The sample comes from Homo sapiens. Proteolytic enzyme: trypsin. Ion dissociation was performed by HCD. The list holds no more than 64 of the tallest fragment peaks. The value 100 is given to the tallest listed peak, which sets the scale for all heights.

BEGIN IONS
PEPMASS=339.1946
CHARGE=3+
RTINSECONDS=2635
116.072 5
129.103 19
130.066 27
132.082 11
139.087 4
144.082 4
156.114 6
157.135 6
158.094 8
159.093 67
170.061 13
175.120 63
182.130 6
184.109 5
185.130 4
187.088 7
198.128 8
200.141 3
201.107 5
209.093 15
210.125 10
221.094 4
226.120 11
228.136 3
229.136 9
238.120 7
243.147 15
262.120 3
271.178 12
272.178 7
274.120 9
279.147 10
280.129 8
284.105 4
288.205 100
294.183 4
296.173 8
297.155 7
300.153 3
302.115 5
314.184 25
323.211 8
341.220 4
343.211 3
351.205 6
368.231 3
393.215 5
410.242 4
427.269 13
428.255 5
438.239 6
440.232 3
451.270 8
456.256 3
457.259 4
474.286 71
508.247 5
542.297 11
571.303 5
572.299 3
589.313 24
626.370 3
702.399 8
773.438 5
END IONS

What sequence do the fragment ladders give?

Precursor neutral mass is 1014.562 Da (m/z 339.1946, charge state 3+).

In the y series, reading runs from the C-terminus and begins at water plus a proton (19.018):
y1 175.120: +156.102 = R
y2 288.205: +113.085 = L/I
y3 474.286: +186.081 = W
y4 589.313: +115.027 = D
y5 702.399: +113.086 = L/I
y6 773.438: +71.039 = A
Gap between the last y ion and the whole peptide (MH+): 242.13 = possibly E + L/I, or K + N

The b series goes from the N-terminus, and its starting value is a proton (1.007):
b2 243.147: +242.140 = possibly E + L/I, or K + N
b3 314.184: +71.037 = A
b4 427.269: +113.085 = L/I
b5 542.297: +115.028 = D
Between the last b ion and the whole peptide (MH+ - H2O): 455.26 = a gap (residues unknown)

Combined: <gap 242.140>ALDWLR. These steps give only the mass of each gap. L = Leu or Ile.

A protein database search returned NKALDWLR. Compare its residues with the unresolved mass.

242.140 = NK (calculated 242.138)
Whole peptide: calculated 1014.561 Da, measured 1014.562.

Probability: 99%
What each peak is:
  157.135 int AL-CO
  158.094 y1-NH3
  159.093 immonium W
  175.120 y1
  185.130 int AL
  200.141 int KA
  226.120 b2-NH3
  229.136 y3-NH3(2+)
  243.147 b2
  271.178 y2-NH3
  274.120 int DW-CO
  288.205 y2
  296.173 b3-H2O
  297.155 b3-NH3
  302.115 int DW
  314.184 b3
  410.242 b4-NH3
  427.269 b4
  428.255 int KALD
  451.270 y7(2+)
  457.259 y3-NH3
  474.286 y3
  542.297 b5
  571.303 y4-H2O
  589.313 y4
  702.399 y5
  773.438 y6